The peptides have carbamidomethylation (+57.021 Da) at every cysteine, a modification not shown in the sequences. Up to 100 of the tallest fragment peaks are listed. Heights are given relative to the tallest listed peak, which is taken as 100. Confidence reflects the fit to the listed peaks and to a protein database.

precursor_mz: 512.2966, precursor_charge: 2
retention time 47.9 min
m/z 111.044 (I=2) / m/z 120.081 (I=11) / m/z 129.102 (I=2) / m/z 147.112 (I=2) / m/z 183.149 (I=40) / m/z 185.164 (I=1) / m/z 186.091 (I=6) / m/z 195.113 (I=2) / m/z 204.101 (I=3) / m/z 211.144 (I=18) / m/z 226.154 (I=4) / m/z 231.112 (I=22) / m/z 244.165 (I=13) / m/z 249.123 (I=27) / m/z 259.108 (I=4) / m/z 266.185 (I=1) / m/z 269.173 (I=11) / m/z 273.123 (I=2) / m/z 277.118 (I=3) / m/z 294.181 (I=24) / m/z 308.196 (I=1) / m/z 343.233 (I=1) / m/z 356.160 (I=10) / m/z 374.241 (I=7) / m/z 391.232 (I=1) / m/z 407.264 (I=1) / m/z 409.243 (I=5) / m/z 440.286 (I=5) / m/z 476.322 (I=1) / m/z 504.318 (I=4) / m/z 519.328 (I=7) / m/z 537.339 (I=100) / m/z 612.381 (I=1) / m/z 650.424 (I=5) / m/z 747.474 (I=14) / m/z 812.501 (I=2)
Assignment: EFPLPPVPK [99%]
Mods: none; Theoretical neutral mass: 1022.5801 Da; Explained intensity: 85%; Cleavages seen: 7 of 8; Protein match: Trans-1,2-dihydrobenzene-1,2-diol dehydrogenase (DHDH, Q9UQ10); Order taken from the database: E1-F2
Peaks accounted for: {"120.081": "immonium F", "129.102": "y1-18", "147.112": "y1", "183.149": "internal PL-28", "195.113": "internal PP", "211.144": "internal PL", "226.154": "y2-18", "244.165": "y2", "249.123": "a2", "259.108": "b2-18", "269.173": "y5^2", "277.118": "b2", "294.181": "internal PPV", "308.196": "internal PLP", "343.233": "y3", "356.160": "b3-18", "374.241": "y7^2", "391.232": "internal PPVP", "407.264": "internal LPPV", "440.286": "y4", "504.318": "internal PLPPV", "537.339": "y5", "650.424": "y6", "747.474": "y7"}

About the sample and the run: The biological source of the sample is Homo sapiens. The sample was digested using trypsin. The data were collected using HCD fragmentation.